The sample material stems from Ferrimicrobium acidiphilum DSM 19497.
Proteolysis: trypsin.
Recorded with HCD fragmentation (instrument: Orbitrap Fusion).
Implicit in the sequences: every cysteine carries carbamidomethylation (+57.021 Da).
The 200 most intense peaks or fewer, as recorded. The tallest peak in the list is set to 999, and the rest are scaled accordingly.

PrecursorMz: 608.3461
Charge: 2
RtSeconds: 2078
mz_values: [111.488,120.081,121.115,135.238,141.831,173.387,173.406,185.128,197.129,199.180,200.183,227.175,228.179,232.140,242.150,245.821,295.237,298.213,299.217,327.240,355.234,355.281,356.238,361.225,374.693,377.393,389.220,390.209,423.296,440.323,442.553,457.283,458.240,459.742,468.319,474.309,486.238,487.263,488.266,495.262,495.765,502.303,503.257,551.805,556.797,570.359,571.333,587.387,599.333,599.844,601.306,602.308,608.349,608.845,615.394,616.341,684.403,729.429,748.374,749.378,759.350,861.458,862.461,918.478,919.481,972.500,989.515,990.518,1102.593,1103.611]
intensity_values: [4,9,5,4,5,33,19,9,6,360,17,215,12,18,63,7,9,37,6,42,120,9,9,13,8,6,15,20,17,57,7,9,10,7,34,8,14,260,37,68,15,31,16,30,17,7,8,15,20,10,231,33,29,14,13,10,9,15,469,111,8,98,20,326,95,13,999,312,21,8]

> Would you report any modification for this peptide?
No, there is none to report.

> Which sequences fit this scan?
LIAGLFNPSAGR 0.99

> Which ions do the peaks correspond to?
232.140: y2 | 390.209: y4 | 487.263: y5 | 601.306: y6 | 748.374: y7 | 374.693: y7²⁺ | 861.458: y8 | 918.478: y9 | 459.742: y9²⁺ | 989.515: y10 | 495.262: y10²⁺ | 1102.593: y11 | 551.805: y11²⁺ | 227.175: b2 | 298.213: b3 | 355.234: b4 | 468.319: b5 | 729.429: b7 | 199.180: a2 | 327.240: a4 | 440.323: a5 | 608.349: precursor²⁺ | 185.128: int(IA) | 242.150: int(IAG) | 389.220: int(AGLF) | 120.081: F immonium | 200.183: a2+i | 228.179: b2+i | 299.217: b3+i | 356.238: b4+i | 488.266: y5+i | 495.765: y10²⁺+i | 602.308: y6+i | 608.845: precursor²⁺+i | 749.378: y7+i | 862.461: y8+i | 919.481: y9+i | 990.518: y10+i

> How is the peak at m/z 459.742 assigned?
m/z 459.742 is identified as y9²⁺, representing the last 9 residues (GLFNPSAGR), charge 2+.

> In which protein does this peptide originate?
Lipoprotein-releasing system ATP-binding protein LolD (lolD, A0A0D8FTW8), residues 58 to 69.

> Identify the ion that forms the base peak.
Peak m/z 989.515 -> y10: the last 10 residues (AGLFNPSAGR), charge 1+.

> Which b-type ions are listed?
b2, b3, b4, b5 and b7.